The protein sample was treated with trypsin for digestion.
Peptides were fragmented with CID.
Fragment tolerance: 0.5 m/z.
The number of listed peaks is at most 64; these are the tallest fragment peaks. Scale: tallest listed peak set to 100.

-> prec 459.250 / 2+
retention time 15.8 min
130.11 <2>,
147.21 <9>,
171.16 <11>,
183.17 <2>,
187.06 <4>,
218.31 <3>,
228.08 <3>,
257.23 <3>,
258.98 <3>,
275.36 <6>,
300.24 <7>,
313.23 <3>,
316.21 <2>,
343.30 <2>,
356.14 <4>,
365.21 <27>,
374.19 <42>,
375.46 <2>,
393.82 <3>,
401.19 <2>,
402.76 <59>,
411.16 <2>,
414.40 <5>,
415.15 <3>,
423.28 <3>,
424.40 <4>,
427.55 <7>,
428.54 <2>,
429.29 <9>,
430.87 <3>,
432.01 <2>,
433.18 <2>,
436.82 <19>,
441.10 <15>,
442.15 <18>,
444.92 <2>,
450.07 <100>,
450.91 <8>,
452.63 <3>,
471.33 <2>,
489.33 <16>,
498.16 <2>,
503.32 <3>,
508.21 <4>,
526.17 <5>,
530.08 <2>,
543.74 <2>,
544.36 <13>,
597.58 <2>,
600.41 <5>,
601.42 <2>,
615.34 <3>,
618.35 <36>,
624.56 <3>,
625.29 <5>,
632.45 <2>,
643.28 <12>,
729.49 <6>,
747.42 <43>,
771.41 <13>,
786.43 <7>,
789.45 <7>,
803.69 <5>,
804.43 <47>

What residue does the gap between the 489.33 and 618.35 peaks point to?
It works out to 129.02, which fits glutamate (E) (residue mass 129.04).

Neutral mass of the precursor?
916.485 Da, from (m/z − 1.00728) × 2.

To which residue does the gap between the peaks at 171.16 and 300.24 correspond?
That is a gap of 129.08, so it matches glutamate (E) (residue mass 129.04).

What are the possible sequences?
LGEEDVKK (prob. 99%)

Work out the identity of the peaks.
147.21 y1; 171.16 b2; 257.23 y2-H2O; 275.36 y2; 300.24 b3; 365.21 y6-H2O++; 374.19 y3 or y6++; 402.76 y7++; 411.16 b4-H2O; 429.29 b4; 450.07 precursor-H2O++; 471.33 y4-H2O; 489.33 y4; 526.17 b5-H2O; 544.36 b5; 600.41 y5-H2O; 615.34 a6; 618.35 y5; 625.29 b6-H2O; 643.28 b6; 729.49 y6-H2O; 747.42 y6; 771.41 b7; 786.43 y7-H2O; 804.43 y7

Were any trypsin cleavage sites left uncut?
Uncut after K7; total 1.

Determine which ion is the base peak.
Ion precursor-H2O++ is the peak at m/z 450.07: the whole peptide after loss of water.

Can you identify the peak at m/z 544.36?
Peak at m/z 544.36, assigned b5: the first 5 residues (LGEED), charge 1+.